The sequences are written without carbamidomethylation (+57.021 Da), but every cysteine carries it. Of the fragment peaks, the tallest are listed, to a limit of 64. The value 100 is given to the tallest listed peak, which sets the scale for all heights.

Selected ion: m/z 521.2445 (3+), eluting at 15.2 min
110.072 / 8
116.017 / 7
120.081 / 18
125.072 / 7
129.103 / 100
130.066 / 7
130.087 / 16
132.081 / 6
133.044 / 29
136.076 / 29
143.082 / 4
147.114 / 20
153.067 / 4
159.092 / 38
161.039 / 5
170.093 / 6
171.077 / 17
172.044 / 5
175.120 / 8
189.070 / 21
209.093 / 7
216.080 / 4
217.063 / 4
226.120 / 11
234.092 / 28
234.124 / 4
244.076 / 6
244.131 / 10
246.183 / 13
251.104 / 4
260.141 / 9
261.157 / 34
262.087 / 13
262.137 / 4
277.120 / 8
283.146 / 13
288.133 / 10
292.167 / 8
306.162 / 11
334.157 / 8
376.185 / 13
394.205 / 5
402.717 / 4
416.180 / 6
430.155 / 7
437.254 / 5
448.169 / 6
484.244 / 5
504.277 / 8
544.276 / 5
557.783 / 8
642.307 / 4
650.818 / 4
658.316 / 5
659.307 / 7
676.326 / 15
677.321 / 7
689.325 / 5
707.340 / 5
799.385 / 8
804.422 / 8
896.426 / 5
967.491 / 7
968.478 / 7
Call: CTWFYKGDKDNK
Reliability: very high, 99%
PTMs: only the fixed ones
Precursor error: +5.5 ppm
Bonds covered: 9 of 11
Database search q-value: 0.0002
Protein match: Triacylglycerol hydrolase DDHD2 (DDHD2, O94830)
Observed mass: 1560.712 Da
Residues whose order the peaks leave open: C1-T2, G7-D8
Peak assignments: F immonium (120.081), y1-H2O+ (129.103), y1-NH3+ (130.087), a1+ (133.044), Y immonium (136.076), y1+ (147.114), W immonium (159.092), a2+ (234.092), b2-H2O+ (244.076), y2-NH3+ (244.131), int(TW-CO) (260.141), y2+ (261.157), b2+ (262.087), int(TW) (288.133), int(YK) (292.167), int(WF-CO) (306.162), int(WF) (334.157), y3+ (376.185), y7-NH3++ (394.205), y7++ (402.717), int(GDKD) (416.180), b3-H2O+ (430.155), b3+ (448.169), y8++ (484.244), y4+ (504.277), y9++ (557.783), y10-NH3++ (642.307), y10++ (650.818), y6-H2O+ (658.316), y6-NH3+ (659.307), y6+ (676.326), y7+ (804.422), y8+ (967.491)

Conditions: The material is from Homo sapiens. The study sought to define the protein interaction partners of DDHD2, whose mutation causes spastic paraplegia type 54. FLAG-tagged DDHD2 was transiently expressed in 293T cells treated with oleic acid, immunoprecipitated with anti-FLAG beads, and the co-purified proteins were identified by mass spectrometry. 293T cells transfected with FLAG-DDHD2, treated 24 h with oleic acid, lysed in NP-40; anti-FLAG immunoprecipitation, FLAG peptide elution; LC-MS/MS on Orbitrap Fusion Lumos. The sample: strain: 293T; material: cell lysate; genotype: FLAG-DDHD2 overexpression; treatment: oleic acid; extract: anti-FLAG immunoprecipitation. The protein sample was treated with trypsin for digestion. The measurements used Orbitrap Fusion Lumos as the mass spectrometer and HCD for fragmentation.